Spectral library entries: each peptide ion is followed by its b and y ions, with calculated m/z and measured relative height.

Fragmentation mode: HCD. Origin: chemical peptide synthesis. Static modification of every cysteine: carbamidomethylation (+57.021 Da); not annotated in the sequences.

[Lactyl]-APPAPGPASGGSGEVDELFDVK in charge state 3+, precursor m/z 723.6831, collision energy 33
144.066 7 b1
147.113 39 y1
241.118 41 b2
246.181 49 y2
338.171 22 b3
361.208 34 y3
409.208 8 b4
508.277 45 y4
563.282 4 b6
621.361 36 y5
750.403 35 y6
865.430 100 y7
880.921 35 y18++
964.499 64 y8
1093.541 17 y9
1150.563 38 y10
1237.595 8 y11
1294.616 15 y12
1351.638 11 y13
1438.670 13 y14
1509.707 5 y15

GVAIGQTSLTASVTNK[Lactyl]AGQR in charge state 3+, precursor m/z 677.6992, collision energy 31
157.097 56 b2
175.119 95 y1
228.134 93 b3
303.178 9 y2
341.218 23 b4
360.199 44 y3
373.201 9 y6++
398.240 3 b5
423.725 3 y7++
431.236 60 y4
473.259 7 y8++
526.298 2 b6
631.352 18 y5
714.378 1 b8
745.395 40 y6
827.462 12 b9
846.443 100 y7
945.511 20 y8
999.547 6 b11
1032.543 23 y9
1086.579 5 b12
1103.580 12 y10
1185.647 1 b13
1204.628 22 y11
1317.712 3 y12
1404.744 1 y13
1505.792 1 y14

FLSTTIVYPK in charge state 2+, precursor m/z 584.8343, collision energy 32
147.113 29 y1
244.166 72 y2
261.160 57 b2
310.194 2 y5++
348.192 7 b3
407.229 42 y3
449.239 1 b4
506.297 24 y4
619.381 7 y5
720.429 16 y6
821.477 17 y7
908.509 100 y8
925.503 1 b8
1021.593 12 y9

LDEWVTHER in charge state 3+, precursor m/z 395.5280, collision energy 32
175.119 34 y1
221.114 13 y3++
229.118 21 b2
271.638 11 y4++
304.162 14 y2
321.172 12 y5++
414.212 31 y6++
441.211 27 b7++
441.220 27 y3
478.733 13 y7++
505.733 1 b8++
536.246 59 y8++
542.268 100 y4
641.337 75 y5
827.416 27 y6

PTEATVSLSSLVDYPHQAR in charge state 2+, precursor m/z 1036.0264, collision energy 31
175.119 35 y1
199.108 27 b2
246.156 26 y2
328.150 43 b3
374.215 19 y3
399.187 60 b4
500.235 41 b5
511.274 19 y4
593.304 4 y10++
599.304 15 b6
608.326 83 y5
686.336 15 b7
736.878 2 y13++
771.390 100 y6
786.412 2 y14++
799.420 11 b8
872.455 7 y16++
886.417 59 y7
936.976 1 y17++
973.484 1 b10
985.485 40 y8
987.500 6 y18++
1086.568 6 b11
1098.569 16 y9
1185.601 33 y10
1272.633 92 y11
1300.663 4 b13
1385.717 39 y12
1463.726 6 b14
1472.749 78 y13
1571.818 17 y14
1672.865 9 y15
1697.838 1 b16
1743.902 5 y16
1825.897 4 b17
1896.934 1 b18

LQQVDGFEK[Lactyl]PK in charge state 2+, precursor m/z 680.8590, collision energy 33
147.113 42 y1
242.150 100 b2
244.166 68 y2
370.208 40 b3
444.282 41 y3
469.277 4 b4
573.324 23 y4
720.393 11 y5
777.414 67 y6
892.441 87 y7
991.509 63 y8
1119.568 73 y9